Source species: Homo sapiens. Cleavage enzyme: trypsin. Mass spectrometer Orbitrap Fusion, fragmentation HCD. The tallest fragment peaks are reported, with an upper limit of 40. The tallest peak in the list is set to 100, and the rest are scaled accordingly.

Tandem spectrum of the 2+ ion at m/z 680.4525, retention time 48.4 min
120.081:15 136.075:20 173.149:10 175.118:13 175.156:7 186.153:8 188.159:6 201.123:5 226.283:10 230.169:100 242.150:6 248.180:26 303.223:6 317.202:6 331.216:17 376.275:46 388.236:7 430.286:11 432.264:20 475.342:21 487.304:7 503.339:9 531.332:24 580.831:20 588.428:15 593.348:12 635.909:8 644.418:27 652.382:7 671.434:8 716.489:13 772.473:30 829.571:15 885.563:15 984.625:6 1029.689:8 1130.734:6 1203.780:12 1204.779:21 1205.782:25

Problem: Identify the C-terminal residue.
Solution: Lysine, symbol K.

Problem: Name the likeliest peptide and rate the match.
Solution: [+229.1629]-LSTLQLVK[+229.1629]
ID confidence: 0.95

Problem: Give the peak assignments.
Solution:
  376.275 y1
  475.342 y2
  588.428 y3
  716.489 y4
  829.571 y5
  430.286 b2
  531.332 b3
  644.418 b4
  772.473 b5
  885.563 b6
  984.625 b7
  503.339 a3
  230.169 intact tag